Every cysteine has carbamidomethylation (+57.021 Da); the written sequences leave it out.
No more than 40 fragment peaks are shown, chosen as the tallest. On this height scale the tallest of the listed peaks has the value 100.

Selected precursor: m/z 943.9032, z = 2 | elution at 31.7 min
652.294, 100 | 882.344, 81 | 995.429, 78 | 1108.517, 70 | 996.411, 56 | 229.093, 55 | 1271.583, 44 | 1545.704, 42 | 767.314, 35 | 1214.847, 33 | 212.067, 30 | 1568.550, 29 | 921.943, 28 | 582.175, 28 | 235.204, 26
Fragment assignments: 212.067 -> b2-NH3, 229.093 -> b2, 652.294 -> y6, 767.314 -> y7, 882.344 -> y8, 995.429 -> y9, 1108.517 -> y10, 1271.583 -> y11
Top candidate: NNNGSEYLIDDGMGTMR
Match confidence: 90%
Modifications: none; Chemical formula: C75H119N23O30S2; Precursor error: -0.9 ppm; Explained intensity: 67%; Bond coverage: 7 of 16

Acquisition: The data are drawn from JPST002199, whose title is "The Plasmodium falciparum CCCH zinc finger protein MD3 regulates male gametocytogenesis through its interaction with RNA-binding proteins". Proteins were subjected to digestion with trypsin. The fragments were produced by HCD.